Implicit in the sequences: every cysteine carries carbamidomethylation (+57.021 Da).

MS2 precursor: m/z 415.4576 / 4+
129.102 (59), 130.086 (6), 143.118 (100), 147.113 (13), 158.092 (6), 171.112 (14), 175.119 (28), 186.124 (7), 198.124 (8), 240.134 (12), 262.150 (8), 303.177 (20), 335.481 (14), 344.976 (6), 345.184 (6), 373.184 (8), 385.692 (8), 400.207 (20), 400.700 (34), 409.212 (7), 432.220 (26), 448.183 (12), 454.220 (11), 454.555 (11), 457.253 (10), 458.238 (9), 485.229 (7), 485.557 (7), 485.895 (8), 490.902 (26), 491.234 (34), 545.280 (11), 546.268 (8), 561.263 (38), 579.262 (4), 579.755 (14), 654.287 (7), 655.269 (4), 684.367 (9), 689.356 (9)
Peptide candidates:
1) GLQGKQDDQKEEGAR | near certain
Theoretical neutral mass: 1657.8020 Da
Error: -0.4 ppm
Matched intensity: 55%
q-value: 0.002
Marked peaks:
129.102 59 ?
130.086 6 ?
143.118 100 a2
147.113 13 ?
158.092 6 y1-17
171.112 14 b2
175.119 28 y1
186.124 7 internal GK
198.124 8 ?
240.134 12 ?
262.150 8 ?
303.177 20 y3
335.481 14 ?
344.976 6 ?
345.184 6 y6^2
373.184 8 ?
385.692 8 ?
400.207 20 y7-18^2
400.700 34 y7-17^2
409.212 7 y7^2
432.220 26 y4
448.183 12 ?
454.220 11 y12^3
454.555 11 y12^3+i
457.253 10 ?
458.238 9 ?
485.229 7 ?
485.557 7 ?
485.895 8 ?
490.902 26 ?
491.234 34 ?
545.280 11 ?
546.268 8 ?
561.263 38 y5
579.262 4 y10-18^2
579.755 14 y10-17^2
654.287 7 ?
655.269 4 ?
684.367 9 ?
689.356 9 y6

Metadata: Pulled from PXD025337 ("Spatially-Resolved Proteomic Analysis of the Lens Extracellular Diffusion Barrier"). The sample derives from Bos taurus. The sample: material: lens cortex (laser capture microdissected). enzyme=trypsin. Acquisition details: instrument Q Exactive Plus, fragmentation HCD.